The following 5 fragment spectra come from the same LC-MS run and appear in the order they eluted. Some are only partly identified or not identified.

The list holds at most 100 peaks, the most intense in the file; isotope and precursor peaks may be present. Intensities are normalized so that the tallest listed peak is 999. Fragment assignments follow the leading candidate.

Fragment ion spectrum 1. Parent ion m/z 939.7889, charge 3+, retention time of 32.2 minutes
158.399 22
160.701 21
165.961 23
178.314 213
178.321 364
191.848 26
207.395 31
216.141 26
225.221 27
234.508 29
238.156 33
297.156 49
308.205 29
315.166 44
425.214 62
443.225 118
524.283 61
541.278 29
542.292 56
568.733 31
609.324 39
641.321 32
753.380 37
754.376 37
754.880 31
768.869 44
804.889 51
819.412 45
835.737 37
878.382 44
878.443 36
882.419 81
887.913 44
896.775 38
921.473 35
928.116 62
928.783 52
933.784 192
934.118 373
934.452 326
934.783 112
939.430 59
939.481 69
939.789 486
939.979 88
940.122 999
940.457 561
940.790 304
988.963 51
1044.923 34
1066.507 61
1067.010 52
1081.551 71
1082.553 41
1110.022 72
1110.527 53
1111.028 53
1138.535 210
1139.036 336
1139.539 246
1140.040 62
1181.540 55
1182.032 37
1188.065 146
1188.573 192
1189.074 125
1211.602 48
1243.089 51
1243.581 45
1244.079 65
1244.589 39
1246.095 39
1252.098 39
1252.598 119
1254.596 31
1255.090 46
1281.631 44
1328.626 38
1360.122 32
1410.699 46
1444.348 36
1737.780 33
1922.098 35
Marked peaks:
ion	m/z
y5	609.324
y7 +SG	753.380
y8 +E	882.419
y10 +AK	1081.551
y10 2+	541.278
y12 +AE	1281.631
y12 2+	641.321
y20 2+	1066.507
y21 2+ +S	1110.022
y22 2+ +G	1138.535
y23 2+ +V	1188.065
y24 2+ +Q	1252.098
y26 3+ +GK	896.775
b3 +EGK	315.166
b4 +Q	443.225
b5 +V	542.292
b12	1181.540
b15 2+ +QVQ	768.869
b25 2+	1254.596
y24-H2O 2+	1243.089
b3-H2O	297.156
b4-H2O	425.214
b5-H2O	524.283
prec-H2O 3+	933.784
prec-NH3 3+	934.118
prec 3+	939.789
prec-NH3 3+ iso1	934.452
prec-NH3 3+ iso2	934.783
prec 3+ iso1	940.122
prec 3+ iso2	940.457
prec 3+ iso3	940.790
y20 2+ iso1	1067.010
y10 iso1	1082.553
y21 2+ iso1	1110.527
y21 2+ iso2	1111.028
y22 2+ iso1	1139.036
y22 2+ iso2	1139.539
y22 2+ iso3	1140.040
y23 2+ iso1	1188.573
y23 2+ iso2	1189.074
y24-H2O 2+ iso1	1243.581
y24-H2O 2+ iso2	1244.079
y24-H2O 2+ iso3	1244.589
b25 2+ iso1	1255.090
Top candidate: EGKQVGSGVTTDQVQAEAKESGPTTYK, carrying a sodium ion in place of a proton (+21.982 Da) at an undetermined site
Certainty: 40%
Not ruled out: something else (60%)

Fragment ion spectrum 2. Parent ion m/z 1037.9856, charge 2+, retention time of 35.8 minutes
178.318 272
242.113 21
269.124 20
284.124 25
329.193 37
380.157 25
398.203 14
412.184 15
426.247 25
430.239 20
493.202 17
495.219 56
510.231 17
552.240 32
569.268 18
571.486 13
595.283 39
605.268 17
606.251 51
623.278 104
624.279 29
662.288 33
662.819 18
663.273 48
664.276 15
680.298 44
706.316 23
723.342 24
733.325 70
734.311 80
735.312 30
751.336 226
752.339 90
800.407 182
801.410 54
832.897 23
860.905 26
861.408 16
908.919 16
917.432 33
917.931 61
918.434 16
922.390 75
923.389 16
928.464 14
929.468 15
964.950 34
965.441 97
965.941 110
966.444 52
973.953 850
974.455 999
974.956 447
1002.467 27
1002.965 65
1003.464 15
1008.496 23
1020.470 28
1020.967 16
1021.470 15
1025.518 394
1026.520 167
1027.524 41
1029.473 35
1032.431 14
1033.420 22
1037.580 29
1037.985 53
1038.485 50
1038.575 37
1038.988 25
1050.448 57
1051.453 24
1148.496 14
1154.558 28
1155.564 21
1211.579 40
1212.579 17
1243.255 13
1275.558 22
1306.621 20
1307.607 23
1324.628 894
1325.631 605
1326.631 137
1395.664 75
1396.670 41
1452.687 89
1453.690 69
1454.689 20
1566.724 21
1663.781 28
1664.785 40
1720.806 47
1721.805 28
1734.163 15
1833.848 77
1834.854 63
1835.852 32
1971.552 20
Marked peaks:
ion	m/z
y3 +GPR	329.193
y4 +T	430.239
y7 +PC(cam)L	800.407
y8 +Q	928.464
y9 +P	1025.518
y10 +E	1154.558
y11 +G	1211.579
y12 +P(ox)	1324.628
y12 2+	662.819
y13 +A	1395.664
y14 +G	1452.687
y15 +N	1566.724
y16 +P	1663.781
y17 +G	1720.806
y17 2+	860.905
y18 +P(ox)	1833.848
y18 2+	917.432
y19 2+ +P(ox)	973.953
y20 2+ +G	1002.467
b3 +AGP(ox)	242.113
b5 +P(ox)G	412.184
b7 +PN	623.278
b8 +G	680.298
b9 +A	751.336
b12 +P(ox)GE	1050.448
b14 +PQ	1275.558
y9-NH3	1008.496
y10-NH3 2+	569.268
y12-H2O	1306.621
y12-NH3	1307.607
y18-NH3 2+	908.919
y19-H2O 2+	964.950
y19-NH3 2+	965.441
b7-H2O	605.268
b7-NH3	606.251
b8-H2O	662.288
b8-NH3	663.273
b9-H2O	733.325
b9-NH3	734.311
b12-H2O	1032.431
b12-NH3	1033.420
a7	595.283
a9	723.342
prec-NH3 2+	1029.473
prec 2+	1037.985
internal GPN	269.124
internal GP(ox)P(ox)	284.124
internal P(ox)P(ox)GPN	495.219
internal P(ox)GPNGA	510.231
internal P(ox)P(ox)GPNG	552.240
b7 iso1	624.279
b8-NH3 iso1	664.276
b9-NH3 iso1	735.312
b9 iso1	752.339
y7 iso1	801.410
y17 2+ iso1	861.408
y18 2+ iso1	917.931
y18 2+ iso2	918.434
y8 iso1	929.468
y19-NH3 2+ iso1	965.941
y19-NH3 2+ iso2	966.444
y19 2+ iso1	974.455
y19 2+ iso2	974.956
y20 2+ iso1	1002.965
y20 2+ iso2	1003.464
y9 iso1	1026.520
y9 iso2	1027.524
prec 2+ iso1	1038.485
prec 2+ iso2	1038.988
b12 iso1	1051.453
y10 iso1	1155.564
y11 iso1	1212.579
y12 iso1	1325.631
y12 iso2	1326.631
y13 iso1	1396.670
y14 iso1	1453.690
y14 iso2	1454.689
y16 iso1	1664.785
y17 iso1	1721.805
y18 iso1	1834.854
y18 iso2	1835.852
Top candidate: AGP(ox)P(ox)GPNGAP(ox)GEPQPC(cam)LTGPR
Certainty: 90%
Not ruled out: none found
Modified residues: oxidation on P3, oxidation on P4, oxidation on P10 and carbamidomethylation on C16
Species: Homo sapiens

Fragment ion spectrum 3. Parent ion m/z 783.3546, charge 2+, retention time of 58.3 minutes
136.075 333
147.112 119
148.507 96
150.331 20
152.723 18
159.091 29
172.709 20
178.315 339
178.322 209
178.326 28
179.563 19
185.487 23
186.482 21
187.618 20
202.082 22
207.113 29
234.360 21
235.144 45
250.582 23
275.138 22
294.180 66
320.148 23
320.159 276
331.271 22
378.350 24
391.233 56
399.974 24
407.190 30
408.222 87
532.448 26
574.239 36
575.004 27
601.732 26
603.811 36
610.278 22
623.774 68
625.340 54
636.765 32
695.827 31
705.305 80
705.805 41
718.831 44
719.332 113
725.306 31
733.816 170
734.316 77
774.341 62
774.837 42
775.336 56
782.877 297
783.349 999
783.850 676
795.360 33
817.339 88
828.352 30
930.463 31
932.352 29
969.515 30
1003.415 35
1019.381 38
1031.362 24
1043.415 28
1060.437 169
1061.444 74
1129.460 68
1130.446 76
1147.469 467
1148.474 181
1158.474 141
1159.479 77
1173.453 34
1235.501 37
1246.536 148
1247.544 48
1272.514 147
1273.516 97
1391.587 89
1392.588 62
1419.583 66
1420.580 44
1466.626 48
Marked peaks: -
Top candidate: unknown

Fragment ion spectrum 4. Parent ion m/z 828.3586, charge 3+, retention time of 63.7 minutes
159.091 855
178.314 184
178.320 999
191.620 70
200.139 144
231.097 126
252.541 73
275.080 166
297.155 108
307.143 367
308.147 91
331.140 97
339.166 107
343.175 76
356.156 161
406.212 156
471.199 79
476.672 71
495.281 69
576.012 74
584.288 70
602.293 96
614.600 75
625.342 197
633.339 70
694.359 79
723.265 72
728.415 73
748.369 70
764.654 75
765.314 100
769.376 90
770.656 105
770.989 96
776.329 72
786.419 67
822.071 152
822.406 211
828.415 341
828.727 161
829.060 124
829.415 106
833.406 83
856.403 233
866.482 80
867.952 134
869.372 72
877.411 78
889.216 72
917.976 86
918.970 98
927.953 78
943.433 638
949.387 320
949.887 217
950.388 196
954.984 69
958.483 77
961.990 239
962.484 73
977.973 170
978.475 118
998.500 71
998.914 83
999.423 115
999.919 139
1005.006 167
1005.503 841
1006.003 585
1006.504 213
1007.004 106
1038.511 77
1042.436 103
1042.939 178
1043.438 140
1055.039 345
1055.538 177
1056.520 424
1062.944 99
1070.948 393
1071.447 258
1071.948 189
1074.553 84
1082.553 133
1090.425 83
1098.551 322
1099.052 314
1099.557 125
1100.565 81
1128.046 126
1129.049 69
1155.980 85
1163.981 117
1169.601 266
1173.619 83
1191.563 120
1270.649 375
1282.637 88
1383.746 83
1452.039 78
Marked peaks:
ion	m/z
y2 +C(cam)K	307.143
y3 +V	406.212
y5 +QV	633.339
y6 +D	748.369
y7 +E	877.411
y8 +K	1005.503
y10 +GE	1191.563
y14 2+	869.372
y15 2+ +C(cam)	949.387
y16 2+ +V	998.914
y17 2+ +S	1042.436
y18 2+ +G	1070.948
y19 2+ +W	1163.981
y19 3+	776.329
b3 +GVW	343.175
b10	1090.425
internal WGS	331.140
immonium W	159.091
y2 iso1	308.147
y15 2+ iso1	949.887
y15 2+ iso2	950.388
y16 2+ iso1	999.423
y16 2+ iso2	999.919
y8 iso1	1006.504
y17 2+ iso1	1042.939
y17 2+ iso2	1043.438
y18 2+ iso1	1071.447
y18 2+ iso2	1071.948
Top candidate: GVWGSVC(cam)DDNW(ox)GEKEDQVVC(cam)K
Certainty: 90%
Not ruled out: none found
Modified residues: carbamidomethylation on C7, oxidation on W11 and carbamidomethylation on C20
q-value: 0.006
Species: Homo sapiens

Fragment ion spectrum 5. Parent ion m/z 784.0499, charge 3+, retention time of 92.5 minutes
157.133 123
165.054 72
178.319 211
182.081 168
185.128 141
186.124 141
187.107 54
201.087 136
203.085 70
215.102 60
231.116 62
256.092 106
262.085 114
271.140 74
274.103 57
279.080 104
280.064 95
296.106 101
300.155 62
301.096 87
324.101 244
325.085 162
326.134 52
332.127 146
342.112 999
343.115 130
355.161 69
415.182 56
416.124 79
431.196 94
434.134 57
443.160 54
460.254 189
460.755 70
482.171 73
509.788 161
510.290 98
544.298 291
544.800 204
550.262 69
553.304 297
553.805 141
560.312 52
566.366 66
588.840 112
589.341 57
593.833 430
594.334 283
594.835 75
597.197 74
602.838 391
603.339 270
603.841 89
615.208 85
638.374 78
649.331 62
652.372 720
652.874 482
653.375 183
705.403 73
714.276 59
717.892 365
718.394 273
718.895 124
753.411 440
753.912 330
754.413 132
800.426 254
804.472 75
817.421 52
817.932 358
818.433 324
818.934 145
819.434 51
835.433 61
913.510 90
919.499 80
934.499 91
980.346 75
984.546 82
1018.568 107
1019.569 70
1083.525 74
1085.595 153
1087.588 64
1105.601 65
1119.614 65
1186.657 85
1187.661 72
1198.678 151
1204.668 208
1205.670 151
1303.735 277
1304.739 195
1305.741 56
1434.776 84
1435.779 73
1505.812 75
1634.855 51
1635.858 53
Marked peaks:
ion	m/z
y1 +Y	182.081
y2 +C(cam)	342.112
y3 +T	443.160
y5 +DG	615.208
b2 +LA	185.128
b7	705.403
y2-H2O	324.101
y4-H2O	482.171
y5-H2O	597.197
a2	157.133
y2 iso1	343.115
Top candidate: LAGKPTHINVSVVM(ox)AEADGTC(cam)Y picked at isotope +1
Certainty: 85%
Not ruled out: something else (15%)
Modified residues: oxidation on M14 and carbamidomethylation on C21
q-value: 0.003
Species: Homo sapiens

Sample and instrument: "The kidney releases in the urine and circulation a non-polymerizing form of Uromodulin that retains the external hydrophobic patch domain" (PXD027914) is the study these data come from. Taxonomy: Homo sapiens. Conditions of this sample: method: Orbitrap Fusion Lumos, trypsin digest, EThcD. Proteins were subjected to digestion with trypsin. These are HCD spectra.